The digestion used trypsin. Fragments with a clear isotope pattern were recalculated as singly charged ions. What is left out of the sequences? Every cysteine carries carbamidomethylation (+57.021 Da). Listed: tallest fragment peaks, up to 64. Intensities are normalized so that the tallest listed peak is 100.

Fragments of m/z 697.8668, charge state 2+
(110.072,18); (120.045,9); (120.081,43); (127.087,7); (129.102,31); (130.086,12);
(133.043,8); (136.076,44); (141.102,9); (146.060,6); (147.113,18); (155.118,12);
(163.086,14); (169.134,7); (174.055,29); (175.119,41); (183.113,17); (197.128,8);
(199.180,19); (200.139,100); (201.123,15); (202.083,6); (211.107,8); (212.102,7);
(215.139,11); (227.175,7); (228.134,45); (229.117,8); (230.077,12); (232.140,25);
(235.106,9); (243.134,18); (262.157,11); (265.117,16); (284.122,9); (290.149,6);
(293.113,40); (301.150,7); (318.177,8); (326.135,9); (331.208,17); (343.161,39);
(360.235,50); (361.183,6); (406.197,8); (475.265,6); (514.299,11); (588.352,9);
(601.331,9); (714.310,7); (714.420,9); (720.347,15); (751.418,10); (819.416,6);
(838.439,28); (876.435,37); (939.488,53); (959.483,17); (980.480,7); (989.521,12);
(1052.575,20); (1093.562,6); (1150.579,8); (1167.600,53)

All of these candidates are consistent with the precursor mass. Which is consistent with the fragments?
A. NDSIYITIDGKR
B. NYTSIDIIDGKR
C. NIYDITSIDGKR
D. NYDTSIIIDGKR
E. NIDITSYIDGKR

E fits best. Matched ions (b and y): 5 for A, 4 for B, 7 for C, 4 for D and 10 for E.

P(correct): 0.99
Fragment annotation:
immonium Y: 136.08
y1: 175.12
IT-H2O internal: 197.13
a2: 200.14
ID-CO internal: 201.12
b2-NH3: 211.11
IT internal: 215.14
b2: 228.13
ID internal: 229.12
DGK internal: 301.15
b3-NH3: 326.14
b3: 343.16
y3: 360.24
y4: 475.27
y5: 588.35
y7: 838.44
y8: 939.49
y9: 1052.58
y10-NH3: 1150.58
y10: 1167.60